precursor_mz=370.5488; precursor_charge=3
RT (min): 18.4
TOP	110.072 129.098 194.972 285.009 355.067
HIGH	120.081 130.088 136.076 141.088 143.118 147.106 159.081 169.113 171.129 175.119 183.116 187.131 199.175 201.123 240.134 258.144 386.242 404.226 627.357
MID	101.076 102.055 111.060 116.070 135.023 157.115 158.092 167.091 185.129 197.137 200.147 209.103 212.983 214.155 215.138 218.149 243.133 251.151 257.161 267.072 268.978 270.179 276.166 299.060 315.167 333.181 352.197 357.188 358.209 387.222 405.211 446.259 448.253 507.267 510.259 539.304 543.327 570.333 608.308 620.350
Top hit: TLHAQIIE[Carbamidomethyl]K
Confidence: speculative
Observed mass: 1108.625 Da
Matched peaks: 110.072 is imm. H | 130.088 is y1-NH3 | 167.091 is y2++ | 215.138 is b2 | 315.167 is y2-H2O | 352.197 is b3 | 446.259 is y3 | 448.253 is y7++

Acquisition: The sample was taken from Homo sapiens. Sample conditions: strain: U2OS; material: cells; genotype: stable expression of 3xFlag-tagged C3orf33; treatment: anti-Flag affinity purification; medium: DMEM high glucose with 10% FBS; extract: anti-Flag bead eluate (3xFlag peptide competition). The proteins were cleaved with trypsin. Instrument of acquisition: Q Exactive.